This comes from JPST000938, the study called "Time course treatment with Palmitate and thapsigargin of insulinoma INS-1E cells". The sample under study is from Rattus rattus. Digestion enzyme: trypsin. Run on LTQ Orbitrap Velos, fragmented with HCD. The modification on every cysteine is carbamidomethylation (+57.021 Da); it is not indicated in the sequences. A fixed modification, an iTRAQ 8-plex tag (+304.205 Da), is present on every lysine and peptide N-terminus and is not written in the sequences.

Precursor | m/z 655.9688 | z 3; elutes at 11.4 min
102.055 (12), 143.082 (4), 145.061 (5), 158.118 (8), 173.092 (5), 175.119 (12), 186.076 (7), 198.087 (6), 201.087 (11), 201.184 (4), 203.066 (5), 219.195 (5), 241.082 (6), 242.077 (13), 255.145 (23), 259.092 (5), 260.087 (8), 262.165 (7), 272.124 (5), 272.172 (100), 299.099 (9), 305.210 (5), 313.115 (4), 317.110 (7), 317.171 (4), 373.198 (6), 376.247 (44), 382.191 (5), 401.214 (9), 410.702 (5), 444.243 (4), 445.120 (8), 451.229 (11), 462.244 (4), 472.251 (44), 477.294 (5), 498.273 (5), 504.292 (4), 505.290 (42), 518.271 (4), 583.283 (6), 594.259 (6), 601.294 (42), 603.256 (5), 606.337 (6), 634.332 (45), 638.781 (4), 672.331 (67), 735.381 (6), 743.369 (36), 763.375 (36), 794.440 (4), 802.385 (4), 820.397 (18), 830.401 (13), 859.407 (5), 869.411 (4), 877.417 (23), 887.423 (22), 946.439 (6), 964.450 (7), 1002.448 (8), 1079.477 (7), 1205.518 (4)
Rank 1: AEEEGGSDGSAAEAEPR
Match probability: 0.99
Other candidates: none in contention
Modifications: only the fixed ones
Error: -1.0 ppm
Share of listed intensity explained: 85%
Bond coverage: 16 of 16
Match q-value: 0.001
From protein: Eukaryotic translation initiation factor 3 subunit B (Eif3b, Q4G061)
Position in protein: 108-124
Neutral mass: 1964.885 Da
Order taken from the database: none
Fragment matches:
ion	m/z
E immonium	102.055
int(AA)	143.082
int(GS)	145.061
int(AE-CO)	173.092
y1	175.119
int(AE)	201.087
int(SD)	203.066
int(EE-H2O)	241.082
int(GSD-H2O)	242.077
y2-NH3	255.145
int(EE)	259.092
int(GSD)	260.087
int(AAE)	272.124
y2	272.172
whole tag	305.210
int(GGSD)	317.110
b1	376.247
y3	401.214
y4	472.251
a2	477.294
b2	505.290
y5-H2O	583.283
y5	601.294
a3	606.337
b3	634.332
y6	672.331
a4	735.381
y7	743.369
b4	763.375
b5-H2O	802.385
b5	820.397
y8	830.401
b6-H2O	859.407
y9-H2O	869.411
b6	877.417
y9	887.423
b7-H2O	946.439
b7	964.450
y10	1002.448
b8	1079.477
b10-H2O	1205.518